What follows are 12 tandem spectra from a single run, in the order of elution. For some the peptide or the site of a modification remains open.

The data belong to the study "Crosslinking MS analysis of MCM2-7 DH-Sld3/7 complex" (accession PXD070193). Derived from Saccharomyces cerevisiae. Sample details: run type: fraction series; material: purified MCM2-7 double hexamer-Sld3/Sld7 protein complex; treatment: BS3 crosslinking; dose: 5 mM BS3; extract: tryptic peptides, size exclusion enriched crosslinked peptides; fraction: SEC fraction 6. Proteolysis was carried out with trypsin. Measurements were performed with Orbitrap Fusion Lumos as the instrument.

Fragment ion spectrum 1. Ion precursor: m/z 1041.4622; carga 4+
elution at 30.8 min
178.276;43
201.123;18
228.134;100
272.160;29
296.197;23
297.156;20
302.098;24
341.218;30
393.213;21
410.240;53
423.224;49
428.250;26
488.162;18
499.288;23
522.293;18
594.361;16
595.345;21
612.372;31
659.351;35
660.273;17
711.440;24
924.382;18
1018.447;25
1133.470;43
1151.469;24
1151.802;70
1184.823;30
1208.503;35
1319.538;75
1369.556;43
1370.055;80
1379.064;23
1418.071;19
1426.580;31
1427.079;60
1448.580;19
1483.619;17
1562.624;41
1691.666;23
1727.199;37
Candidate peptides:
* LNLSLAVGEDADINPEEHSNS(-18.01)GAGVENEGEDDEDHVFEK [10%]
* LNLSLAVGEDADINPEEHS(-18.01)NSGAGVENEGEDDEDHVFEK [10%]
* LNLSLAVGEDADINPEE(-18.01)HSNSGAGVENEGEDDEDHVFEK [5%]
* LNLSLAVGEDADINPE(-18.01)EHSNSGAGVENEGEDDEDHVFEK [5%]
* something unlisted [70%]
Localization is not certain.
Fragment annotation for the first candidate:
423.224,y3
522.293,y4
659.351,y5
1018.447,y8
1133.470,y9
1319.538,y11
660.273,y11^2
1448.580,y12
1562.624,y13
1691.666,y14
924.382,y16^2
1369.556,y25^2
1426.580,y26^2
1151.469,y32^3
228.134,b2
341.218,b3
428.250,b4
612.372,b6
711.440,b7
1418.071,y26-17^2
410.240,b4-18
594.361,b6-18
595.345,b6-17
201.123,LS internal
272.160,SLA internal
302.098,GED internal
1151.802,y32^3 isotope
1370.055,y25^2 isotope
1427.079,y26^2 isotope

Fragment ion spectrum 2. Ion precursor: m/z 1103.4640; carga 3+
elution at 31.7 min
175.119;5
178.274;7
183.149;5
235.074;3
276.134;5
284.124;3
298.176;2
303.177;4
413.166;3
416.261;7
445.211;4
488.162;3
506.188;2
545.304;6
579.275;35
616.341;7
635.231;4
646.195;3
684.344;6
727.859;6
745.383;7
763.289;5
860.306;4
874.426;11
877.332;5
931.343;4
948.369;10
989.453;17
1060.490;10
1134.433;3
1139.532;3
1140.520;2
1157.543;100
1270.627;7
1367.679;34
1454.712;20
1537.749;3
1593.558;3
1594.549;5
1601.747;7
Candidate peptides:
* FQDDEQNAGEDDNDIM(+15.99)SPLPADEEAELQR via the M+1 peak [85%]
* something unlisted [15%]
Molecular formula: C134H203N37O59S | Order not fixed by the main ion series: F1-Q2, G9-E10, D11-D14
Fragment annotation:
175.119,y1
303.177,y2
416.261,y3
545.304,y4
616.341,y5
745.383,y6
874.426,y7
989.453,y8
1060.490,y9
1157.543,y10
579.275,y10^2
1270.627,y11
1367.679,y12
684.344,y12^2
1454.712,y13
727.859,y13^2
1601.747,y14
276.134,b2
506.188,b4
635.231,b5
763.289,b6
877.332,b7
948.369,b8
1134.433,b10
1593.558,b14
1139.532,y10-18
1140.520,y10-17
1537.749,y14-64
860.306,b7-17
931.343,b8-17
235.074,M(+15.99)S internal
284.124,PAD internal
298.176,SPL internal
413.166,PADE internal
445.211,IM(+15.99)SP internal
488.162,QDDE internal
1594.549,b14 isotope

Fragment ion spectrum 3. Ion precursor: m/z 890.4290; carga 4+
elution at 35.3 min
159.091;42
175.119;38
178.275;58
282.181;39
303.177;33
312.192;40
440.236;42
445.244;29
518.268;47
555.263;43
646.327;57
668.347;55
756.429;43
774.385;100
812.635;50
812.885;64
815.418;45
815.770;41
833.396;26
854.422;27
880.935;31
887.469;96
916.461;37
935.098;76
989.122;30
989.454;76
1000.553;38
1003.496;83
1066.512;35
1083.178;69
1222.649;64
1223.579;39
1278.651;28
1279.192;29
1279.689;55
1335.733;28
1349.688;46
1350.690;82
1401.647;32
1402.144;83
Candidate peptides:
* IPTPAIYPTEDTEGN(+0.98)KLTTEYGYSTFIDHQR [45%]
* IPTPAIYPTEDTEGNKLTTEYGYSTFIDHQR via the M+1 peak [30%]
* something unlisted [25%]
Deamidation and a 13C precursor both add about 1 Da.
Fragment annotation for the first candidate:
175.119,y1
303.177,y2
440.236,y3
555.263,y4
668.347,y5
815.418,y6
916.461,y7
1003.496,y8
1223.579,y10
1402.144,y24^2
935.098,y24^3
989.454,y25^3
1083.178,y28^3
812.635,y28^4
312.192,b3
756.429,b7
282.181,PAI internal
445.244,PAIY internal
812.885,y28^4 isotope

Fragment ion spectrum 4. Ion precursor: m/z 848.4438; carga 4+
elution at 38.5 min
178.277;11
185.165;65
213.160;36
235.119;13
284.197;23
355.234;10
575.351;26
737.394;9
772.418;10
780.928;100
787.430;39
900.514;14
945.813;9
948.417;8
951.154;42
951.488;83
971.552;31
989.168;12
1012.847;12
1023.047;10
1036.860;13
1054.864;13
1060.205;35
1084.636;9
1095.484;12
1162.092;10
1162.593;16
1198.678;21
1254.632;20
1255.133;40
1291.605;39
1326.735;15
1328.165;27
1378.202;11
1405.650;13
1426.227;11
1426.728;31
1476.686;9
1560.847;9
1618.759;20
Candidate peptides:
* VIAAANPVFGQYDVNRDPHQNIALPDSLLSR [99%]
Molecular formula: C150H236N44O46 | Order not fixed by the main ion series: V1-I2, P7-V8, G10-Q11, Y12-D13, V14-D17, P18-H19, P25-D26, S27-R31
Fragment annotation:
575.351,y5
787.430,y7
900.514,y8
971.552,y9
1084.636,y10
1198.678,y11
1326.735,y12
1560.847,y14
780.928,y14^2
1023.047,y18^2
1162.092,y20^2
1254.632,y22^2
1328.165,y23^2
1426.227,y25^2
951.154,y25^3
989.168,y26^3
1012.847,y27^3
1060.205,y29^3
213.160,b2
284.197,b3
355.234,b4
772.418,y14-17^2
185.165,a2
235.119,PH internal
951.488,y25^3 isotope
1162.593,y20^2 isotope
1255.133,y22^2 isotope
1426.728,y25^2 isotope

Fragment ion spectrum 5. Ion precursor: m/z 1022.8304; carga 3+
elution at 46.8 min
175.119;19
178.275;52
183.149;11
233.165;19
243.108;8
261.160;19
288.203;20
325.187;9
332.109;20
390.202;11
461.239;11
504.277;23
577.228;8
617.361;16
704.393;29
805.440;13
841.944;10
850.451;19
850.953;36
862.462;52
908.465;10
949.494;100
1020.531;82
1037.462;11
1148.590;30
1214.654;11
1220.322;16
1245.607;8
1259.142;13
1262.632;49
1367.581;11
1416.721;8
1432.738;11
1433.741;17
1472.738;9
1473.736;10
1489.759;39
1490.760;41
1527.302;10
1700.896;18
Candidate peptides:
* LFQ(+0.98)ASTMDAASQDPIGGLNQASGTSLSEIR [99%]
Molecular formula: C128H208N36O49S | Order not fixed by the main ion series: L1-F2, S5-A10, S11-D13, P14-I15, G17-L18, S27-E28
Fragment annotation:
175.119,y1
288.203,y2
504.277,y4
617.361,y5
704.393,y6
805.440,y7
862.462,y8
949.494,y9
1020.531,y10
1148.590,y11
1262.632,y12
1432.738,y14
1489.759,y15
850.451,y17^2
261.160,b2
390.202,b3
461.239,b4
1037.462,b10
1367.581,b13
1245.607,y12-17
1472.738,y15-17
841.944,y17-17^2
233.165,a2
243.108,NQ internal
325.187,PIGG internal
850.953,y17^2 isotope
1433.741,y14 isotope
1473.736,y15-17 isotope
1490.760,y15 isotope

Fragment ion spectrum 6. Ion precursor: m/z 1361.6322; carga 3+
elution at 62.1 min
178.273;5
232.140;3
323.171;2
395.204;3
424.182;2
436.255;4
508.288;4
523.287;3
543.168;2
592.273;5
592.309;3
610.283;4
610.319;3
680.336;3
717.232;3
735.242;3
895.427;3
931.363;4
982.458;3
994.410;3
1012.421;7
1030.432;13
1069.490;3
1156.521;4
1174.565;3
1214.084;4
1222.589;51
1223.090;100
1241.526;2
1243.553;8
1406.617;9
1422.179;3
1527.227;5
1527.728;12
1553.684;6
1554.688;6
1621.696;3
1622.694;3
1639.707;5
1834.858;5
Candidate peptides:
* EDN(+0.98)NSSSPVVPNPDSVPPQLSSPALFYSSSSSQGDIYGR [45%]
* EDNN(+0.98)SSSPVVPNPDSVPPQLSSPALFYSSSSSQGDIYGR [40%]
* something unlisted [15%]
Localization is not certain.
Fragment annotation for the first candidate:
232.140,y2
395.204,y3
508.288,y4
680.336,y6
895.427,y8
982.458,y9
1069.490,y10
1156.521,y11
1243.553,y12
1406.617,y13
1553.684,y14
1834.858,y17
1222.589,y23^2
1527.227,y29^2
735.242,b7
931.363,b9
1030.432,b10
1241.526,b12
1639.707,b16
1214.084,y23-17^2
543.168,b5-18
717.232,b7-18
1012.421,b10-18
1621.696,b16-18
1622.694,b16-17
323.171,PPQ internal
424.182,PNPD internal
436.255,PPQL internal
523.287,PPQLS internal
592.309,PALFY internal
610.283,PNPDSV internal
610.319,PPQLSS internal
1223.090,y23^2 isotope
1527.728,y29^2 isotope
1554.688,y14 isotope

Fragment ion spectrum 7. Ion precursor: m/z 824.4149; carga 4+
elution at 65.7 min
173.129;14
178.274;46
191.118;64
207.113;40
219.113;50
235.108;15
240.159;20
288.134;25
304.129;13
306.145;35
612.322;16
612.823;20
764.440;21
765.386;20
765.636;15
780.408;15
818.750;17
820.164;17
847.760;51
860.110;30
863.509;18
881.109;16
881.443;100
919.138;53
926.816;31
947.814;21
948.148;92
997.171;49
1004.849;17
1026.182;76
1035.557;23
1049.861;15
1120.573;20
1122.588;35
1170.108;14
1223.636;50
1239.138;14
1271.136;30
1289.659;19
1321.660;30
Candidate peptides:
* FASFSLTSDVEERVM(+15.99)ELITSGDVYNRLAK via the M+1 peak [90%]
Molecular formula: C144H229N37O49S | Order not fixed by the main ion series: F1-A2, S5-L6, T7-I18, G21-D22, Y24-K29
Fragment annotation:
764.440,y6
863.509,y7
1035.557,y9
1122.588,y10
1223.636,y11
612.322,y11^2
881.109,y23^3
947.814,y25^3
219.113,b2
306.145,b3
288.134,b3-18
191.118,a2
612.823,y11^2 isotope
881.443,y23^3 isotope
948.148,y25^3 isotope

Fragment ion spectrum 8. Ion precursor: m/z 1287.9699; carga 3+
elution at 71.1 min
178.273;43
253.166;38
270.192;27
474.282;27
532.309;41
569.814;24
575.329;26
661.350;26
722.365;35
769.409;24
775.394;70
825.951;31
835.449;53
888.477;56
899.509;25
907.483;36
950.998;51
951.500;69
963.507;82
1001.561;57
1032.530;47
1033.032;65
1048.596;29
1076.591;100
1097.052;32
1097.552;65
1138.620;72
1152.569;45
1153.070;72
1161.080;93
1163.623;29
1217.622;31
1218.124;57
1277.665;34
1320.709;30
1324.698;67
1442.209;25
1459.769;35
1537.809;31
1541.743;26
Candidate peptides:
* LRGFTM(+15.99)LQLSNC(+47.98)IQEYSYLNVWHLINEGNTLK [90%]
Molecular formula: C171H265N45O53S2 | Order not fixed by the main ion series: L1-R2, G3-F4, N20-V21, G28-K32
Fragment annotation:
532.309,y5
661.350,y6
775.394,y7
888.477,y8
1001.561,y9
1138.620,y10
569.814,y10^2
1324.698,y11
1537.809,y13
769.409,y13^2
825.951,y14^2
907.483,y15^2
950.998,y16^2
1032.530,y17^2
1097.052,y18^2
1161.080,y19^2
1217.622,y20^2
270.192,b2
474.282,b4
575.329,b5
722.365,b6
835.449,b7
963.507,b8
1076.591,b9
1163.623,b10
1277.665,b11
1541.743,b13
1152.569,y19-17^2
253.166,b2-17
899.509,b8-64
1048.596,a9
951.500,y16^2 isotope
1033.032,y17^2 isotope
1097.552,y18^2 isotope
1153.070,y19-17^2 isotope
1218.124,y20^2 isotope

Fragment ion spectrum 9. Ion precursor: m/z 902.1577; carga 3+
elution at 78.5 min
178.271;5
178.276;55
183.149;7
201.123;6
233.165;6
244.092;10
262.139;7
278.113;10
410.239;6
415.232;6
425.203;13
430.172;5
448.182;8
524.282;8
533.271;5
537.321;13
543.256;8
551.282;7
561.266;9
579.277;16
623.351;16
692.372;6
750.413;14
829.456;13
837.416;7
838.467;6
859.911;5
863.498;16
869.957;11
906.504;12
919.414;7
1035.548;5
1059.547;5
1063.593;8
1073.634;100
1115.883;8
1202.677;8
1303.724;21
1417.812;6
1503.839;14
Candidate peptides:
* YNSTLPLAQNVSLTEPILSRFDIL [90%]
Molecular formula: C123H198N30O38 | Order not fixed by the main ion series: Y1-N2, S3-L5, P6-V11, S12-L13, P16-I17, S19-L24
Fragment annotation:
750.413,y6
863.498,y7
1073.634,y9
537.321,y9^2
1202.677,y10
1303.724,y11
1503.839,y13
1063.593,y19^2
278.113,b2
579.277,b5
448.182,b4-18
561.266,b5-18
551.282,a5
201.123,SL internal
410.239,PLAQ internal
524.282,PLAQN internal
623.351,PLAQNV internal

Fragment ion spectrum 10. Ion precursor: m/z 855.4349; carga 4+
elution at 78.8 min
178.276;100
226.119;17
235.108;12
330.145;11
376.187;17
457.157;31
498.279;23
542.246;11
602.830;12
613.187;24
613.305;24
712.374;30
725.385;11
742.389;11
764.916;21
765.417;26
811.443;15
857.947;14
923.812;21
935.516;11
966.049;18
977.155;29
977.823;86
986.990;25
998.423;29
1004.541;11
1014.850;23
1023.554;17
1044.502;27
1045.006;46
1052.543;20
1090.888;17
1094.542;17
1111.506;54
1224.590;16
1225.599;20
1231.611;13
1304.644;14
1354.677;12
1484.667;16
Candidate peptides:
* FDILC(+57.02)VVRDLVDEEADERLATFVVDSHVR via the M+1 peak [90%]
Molecular formula: C149H237N41O49S | Order not fixed by the main ion series: V6-V11, A15-D16, E17-F22, S26-R29
Fragment annotation:
498.279,y4
613.305,y5
712.374,y6
811.443,y7
764.916,y13^2
857.947,y15^2
986.990,y17^2
1044.502,y18^2
923.812,y24^3
977.155,y25^3
1014.850,y26^3
1052.543,y27^3
1090.888,y28^3
376.187,b3
235.108,a2
765.417,y13^2 isotope
1045.006,y18^2 isotope

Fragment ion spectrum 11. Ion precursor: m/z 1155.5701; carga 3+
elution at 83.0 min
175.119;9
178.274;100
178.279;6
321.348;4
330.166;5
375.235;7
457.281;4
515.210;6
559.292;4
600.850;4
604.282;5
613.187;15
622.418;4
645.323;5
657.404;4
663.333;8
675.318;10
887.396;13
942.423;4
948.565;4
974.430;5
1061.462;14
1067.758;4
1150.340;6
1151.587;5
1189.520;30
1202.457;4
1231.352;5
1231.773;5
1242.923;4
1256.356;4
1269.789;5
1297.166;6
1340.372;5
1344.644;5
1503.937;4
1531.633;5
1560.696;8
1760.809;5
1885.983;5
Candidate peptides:
* DLTYK(+42.01)ISFLAC(+57.02)HVISIGSNIGASSPDANSNNR via the M+1 peak [90%]
Molecular formula: C148H235N43O51S | Order not fixed by the main ion series: D1-T3, Y4-K5, S7-I14, S15-I16, G17-I20, G21-A22, P25-D26, N28-N31
Fragment annotation:
175.119,y1
604.282,y5
675.318,y6
887.396,y8
974.430,y9
1061.462,y10
1189.520,y12
1560.696,y16
1760.809,y18
1344.644,y26^2
330.166,b3
663.333,b5
645.323,b5-18
1885.983,b16-18

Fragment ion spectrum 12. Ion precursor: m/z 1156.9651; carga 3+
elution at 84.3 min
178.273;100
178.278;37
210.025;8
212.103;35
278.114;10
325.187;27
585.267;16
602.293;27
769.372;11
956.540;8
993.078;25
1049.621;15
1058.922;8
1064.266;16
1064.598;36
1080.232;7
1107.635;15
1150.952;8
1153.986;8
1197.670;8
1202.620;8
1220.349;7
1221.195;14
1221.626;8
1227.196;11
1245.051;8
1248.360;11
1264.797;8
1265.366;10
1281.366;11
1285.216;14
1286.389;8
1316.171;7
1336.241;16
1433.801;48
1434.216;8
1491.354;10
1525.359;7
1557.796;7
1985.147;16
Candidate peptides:
* YNPNLPVTENIDLPPPLLSRFDLVYLVLDK via the M+1 peak [60%]
* something unlisted [40%]
Fragment annotation:
1985.147,y17
993.078,y17^2
1049.621,y18^2
1285.216,y22^2
1433.801,y25^2
1064.266,y28^3
278.114,b2
602.293,b5
585.267,b5-17
1150.952,precursor-17^3
325.187,PNL internal
1064.598,y28^3 isotope